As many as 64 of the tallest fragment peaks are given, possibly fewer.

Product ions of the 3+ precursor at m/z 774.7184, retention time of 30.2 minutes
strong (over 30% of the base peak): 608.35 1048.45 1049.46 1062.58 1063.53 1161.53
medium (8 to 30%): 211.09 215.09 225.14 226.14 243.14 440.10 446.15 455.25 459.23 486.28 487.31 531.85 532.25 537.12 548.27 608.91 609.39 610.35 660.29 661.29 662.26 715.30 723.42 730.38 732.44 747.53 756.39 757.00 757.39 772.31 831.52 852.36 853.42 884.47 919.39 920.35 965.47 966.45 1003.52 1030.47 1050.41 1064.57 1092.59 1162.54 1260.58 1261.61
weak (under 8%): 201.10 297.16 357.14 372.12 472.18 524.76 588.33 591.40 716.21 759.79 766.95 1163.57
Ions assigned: 608.35 y5; 723.42 y6 +D; 852.36 y7 +E; 965.47 y8 +I; 1062.58 y9 +P; 531.85 y9^2; 243.14 b5^2; 715.30 b7 +DD; 772.31 b8 +G; 919.39 b9 +F; 1048.45 b10 +E; 524.76 b10^2; 1161.53 b11 +I; 1260.58 b12 +V; 591.40 y5-NH3; 766.95 y13-H2O^2; 853.42 y7 isotope; 920.35 b9 isotope; 1049.46 b10 isotope; 1063.53 y9 isotope; 1162.54 b11 isotope
Proposed sequence: GPKSDDDGFEIVPIEDPAKHR (0.99)
Monoisotopic mass: 2321.1288 Da
Precursor error: +2.0 ppm
Bond coverage: 11 of 20
Residues whose order the peaks leave open: G1-D5, P17-R21

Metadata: The biological material was derived from Homo sapiens. The proteins underwent trypsin digestion. Note that the data were acquired on LTQ Orbitrap with HCD fragmentation. MS2 resolution: low (0.5 m/z tolerance).